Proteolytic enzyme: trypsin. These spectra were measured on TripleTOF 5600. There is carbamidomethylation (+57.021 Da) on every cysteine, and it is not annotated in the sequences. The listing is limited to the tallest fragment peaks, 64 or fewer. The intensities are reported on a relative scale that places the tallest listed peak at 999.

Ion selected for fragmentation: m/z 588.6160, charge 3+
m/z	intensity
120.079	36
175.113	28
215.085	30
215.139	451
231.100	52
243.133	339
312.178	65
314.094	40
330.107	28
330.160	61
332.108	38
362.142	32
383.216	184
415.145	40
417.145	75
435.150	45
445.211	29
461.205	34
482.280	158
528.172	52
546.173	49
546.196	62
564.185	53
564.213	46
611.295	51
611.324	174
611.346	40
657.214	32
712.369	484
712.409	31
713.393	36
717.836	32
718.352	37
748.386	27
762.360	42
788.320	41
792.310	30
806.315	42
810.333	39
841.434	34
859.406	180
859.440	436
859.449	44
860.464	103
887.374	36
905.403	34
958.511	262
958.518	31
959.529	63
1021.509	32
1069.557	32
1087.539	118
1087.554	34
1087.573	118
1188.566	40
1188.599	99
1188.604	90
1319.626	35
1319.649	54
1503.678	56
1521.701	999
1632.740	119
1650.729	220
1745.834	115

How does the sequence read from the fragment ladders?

The precursor, m/z 588.6160 with charge state 3+, has neutral mass 1762.826 Da.

y ladder (C-terminus first), start = water + proton (19.018):
y2 312.178: +293.160 = a gap that could be H + R
y3 383.216: +71.038 = A
y4 482.280: +99.064 = V
y5 611.324: +129.044 = E
y6 712.369: +101.045 = T
y7 859.440: +147.071 = F
y8 958.511: +99.071 = V
y9 1087.554: +129.043 = E
y10 1188.599: +101.045 = T
y11 1319.649: +131.050 = M
y13 1521.701: +202.052 = a gap that could be D + S
y14 1650.729: +129.028 = E
Intact peptide (MH+) less the final y ion: 113.10 = L/I

b-ion series, N-terminus onward, starting at 1.007 (a proton):
b2 243.133: +242.126 = a gap that could be E + L/I, or K + N
b3 330.160: +87.027 = S
b(n) 806.315: +476.155 = a gap of unknown composition
b(n) 905.403: +99.088 = V

The complement of y 1319.649 lies 115.03 from b 330.160: D

From these steps alone: LESDMTEVFTEVA<293.160>. Any L could be I.

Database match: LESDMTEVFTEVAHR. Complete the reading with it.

The gap of 293.160 is HR, calculated 293.160.
Peptide mass: 1762.820 Da (calculated).

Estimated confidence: secure, 99%
Fragment annotation: 120.079: immonium F, 215.139: a2, 243.133: b2, 312.178: y2, 330.160: b3, 332.108: int. ESD, 383.216: y3, 435.150: int. SDMT, 461.205: int. MTEV, 482.280: y4, 611.324: y5, 712.369: y6, 717.836: y12++, 788.320: b7-H2O, 806.315: b7, 841.434: y7-H2O, 859.440: y7, 887.374: b8-H2O, 905.403: b8, 958.511: y8, 1069.557: y9-H2O, 1087.554: y9, 1188.599: y10, 1319.649: y11, 1503.678: y13-H2O, 1521.701: y13, 1632.740: y14-H2O, 1650.729: y14